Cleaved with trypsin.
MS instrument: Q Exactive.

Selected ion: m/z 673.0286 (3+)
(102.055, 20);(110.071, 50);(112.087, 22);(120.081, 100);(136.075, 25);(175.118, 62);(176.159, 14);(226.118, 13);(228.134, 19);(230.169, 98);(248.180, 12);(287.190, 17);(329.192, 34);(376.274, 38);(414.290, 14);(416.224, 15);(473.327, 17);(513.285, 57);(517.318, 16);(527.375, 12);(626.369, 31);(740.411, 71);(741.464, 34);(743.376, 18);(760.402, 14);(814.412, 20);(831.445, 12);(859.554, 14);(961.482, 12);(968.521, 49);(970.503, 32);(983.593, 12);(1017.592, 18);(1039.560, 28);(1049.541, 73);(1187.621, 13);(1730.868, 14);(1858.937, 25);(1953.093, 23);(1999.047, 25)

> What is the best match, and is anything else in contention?
1. (tmt)-GPELNLDAFATSSRPGR 99%

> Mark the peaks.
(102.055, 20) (immonium E);(110.071, 50) (none);(112.087, 22) (immonium R-NH3);(120.081, 100) (immonium F);(136.075, 25) (none);(175.118, 62) (y1);(176.159, 14) (none);(226.118, 13) (none);(228.134, 19) (int LN);(230.169, 98) (intact tag);(248.180, 12) (none);(287.190, 17) (b1);(329.192, 34) (y3);(376.274, 38) (none);(414.290, 14) (none);(416.224, 15) (y8 2+);(473.327, 17) (none);(513.285, 57) (b3);(517.318, 16) (none);(527.375, 12) (none);(626.369, 31) (b4);(740.411, 71) (b5);(741.464, 34) (none);(743.376, 18) (y7-NH3);(760.402, 14) (y7);(814.412, 20) (y8-NH3);(831.445, 12) (y8);(859.554, 14) (none);(961.482, 12) (y9-NH3);(968.521, 49) (b7);(970.503, 32) (none);(983.593, 12) (none);(1017.592, 18) (none);(1039.560, 28) (b8);(1049.541, 73) (y10);(1187.621, 13) (none);(1730.868, 14) (y16);(1858.937, 25) (none);(1953.093, 23) (none);(1999.047, 25) (none)